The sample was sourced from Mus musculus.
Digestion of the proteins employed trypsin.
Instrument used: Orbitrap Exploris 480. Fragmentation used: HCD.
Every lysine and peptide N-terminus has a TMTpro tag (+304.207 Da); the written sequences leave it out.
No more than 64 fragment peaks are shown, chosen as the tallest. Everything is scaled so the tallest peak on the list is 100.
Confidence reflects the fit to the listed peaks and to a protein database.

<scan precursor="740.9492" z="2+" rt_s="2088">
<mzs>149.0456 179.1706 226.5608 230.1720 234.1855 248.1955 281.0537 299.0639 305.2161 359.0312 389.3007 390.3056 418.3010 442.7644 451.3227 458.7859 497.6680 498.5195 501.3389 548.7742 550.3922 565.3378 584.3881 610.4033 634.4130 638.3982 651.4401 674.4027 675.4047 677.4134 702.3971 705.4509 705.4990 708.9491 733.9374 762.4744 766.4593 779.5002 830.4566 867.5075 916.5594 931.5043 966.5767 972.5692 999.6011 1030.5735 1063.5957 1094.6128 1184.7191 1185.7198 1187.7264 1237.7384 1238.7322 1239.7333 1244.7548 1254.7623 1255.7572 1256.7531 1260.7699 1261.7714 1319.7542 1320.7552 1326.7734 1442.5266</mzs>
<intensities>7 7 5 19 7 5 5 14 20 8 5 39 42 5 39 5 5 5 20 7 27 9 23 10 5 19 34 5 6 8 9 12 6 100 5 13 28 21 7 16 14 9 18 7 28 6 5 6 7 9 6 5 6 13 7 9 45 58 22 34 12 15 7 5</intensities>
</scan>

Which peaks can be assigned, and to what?
451.32 -> y1+ +K, 550.39 -> y2+ +V, 651.44 -> y3+ +T, 779.50 -> y4+ +Q, 916.56 -> y5+ +H, 458.79 -> y5++, 1063.60 -> y6+ +M[+15.9949], 418.30 -> b1+ +I, 565.34 -> b2+ +M[+15.9949], 702.40 -> b3+ +H, 830.46 -> b4+ +Q, 931.50 -> b5+ +T, 1030.57 -> b6+ +V, 634.41 -> y3-NH3+, 762.47 -> y4-NH3+, 999.60 -> y6-CH4SO+, 501.34 -> b2-CH4SO+, 638.40 -> b3-CH4SO+, 766.46 -> b4-CH4SO+, 867.51 -> b5-CH4SO+, 966.58 -> b6-CH4SO+, 390.31 -> a1+, 674.40 -> a3+, 708.95 -> precursor-CH4SO++, 305.22 -> cleaved tag

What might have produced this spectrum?
IM[+15.9949]HQTVK
Estimated confidence: 0.99

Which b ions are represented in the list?
b1, b2, b3, b4, b5 and b6.

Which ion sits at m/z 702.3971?
Ion: b3+. m/z: 702.3971. Corresponds to the first 3 residues (IMH), charge 1+.

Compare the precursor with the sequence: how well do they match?
The computed m/z is 740.9437; the error is therefore +7.4 ppm.

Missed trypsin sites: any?
Zero missed sites.